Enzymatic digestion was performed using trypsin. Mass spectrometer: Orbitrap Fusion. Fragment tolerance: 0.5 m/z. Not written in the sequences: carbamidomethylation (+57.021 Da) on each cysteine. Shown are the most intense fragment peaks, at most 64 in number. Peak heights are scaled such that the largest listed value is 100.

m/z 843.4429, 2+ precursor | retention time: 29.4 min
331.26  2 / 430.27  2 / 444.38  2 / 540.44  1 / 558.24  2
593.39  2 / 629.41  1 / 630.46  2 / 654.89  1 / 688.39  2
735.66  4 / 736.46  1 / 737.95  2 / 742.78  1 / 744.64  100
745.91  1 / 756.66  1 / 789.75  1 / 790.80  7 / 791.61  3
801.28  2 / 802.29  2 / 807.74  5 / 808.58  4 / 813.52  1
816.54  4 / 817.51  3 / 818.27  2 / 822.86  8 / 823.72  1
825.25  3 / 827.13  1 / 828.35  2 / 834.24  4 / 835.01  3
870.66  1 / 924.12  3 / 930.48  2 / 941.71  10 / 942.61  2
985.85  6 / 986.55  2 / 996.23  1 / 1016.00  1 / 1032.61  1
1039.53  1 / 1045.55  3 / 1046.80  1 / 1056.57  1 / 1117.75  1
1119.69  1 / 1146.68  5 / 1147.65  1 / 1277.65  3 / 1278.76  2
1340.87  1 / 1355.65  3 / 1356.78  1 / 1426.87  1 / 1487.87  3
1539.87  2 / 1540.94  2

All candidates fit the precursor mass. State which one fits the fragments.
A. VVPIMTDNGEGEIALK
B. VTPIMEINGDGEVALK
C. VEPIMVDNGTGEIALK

Choice A, VVPIMTDNGEGEIALK.

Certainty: confident, 99%
Peak assignments: 331.26: y3; 444.38: y4; 630.46: y6; 816.54: y8; 930.48: y9; 1045.55: y10; 1146.68: y11; 1277.65: y12; 1487.87: y14; 744.64: y14^2; 1056.57: b10; 1355.65: b13; 1539.87: b15; 1147.65: y11 M+1; 1278.76: y12 M+1; 1356.78: b13 M+1; 1540.94: b15 M+1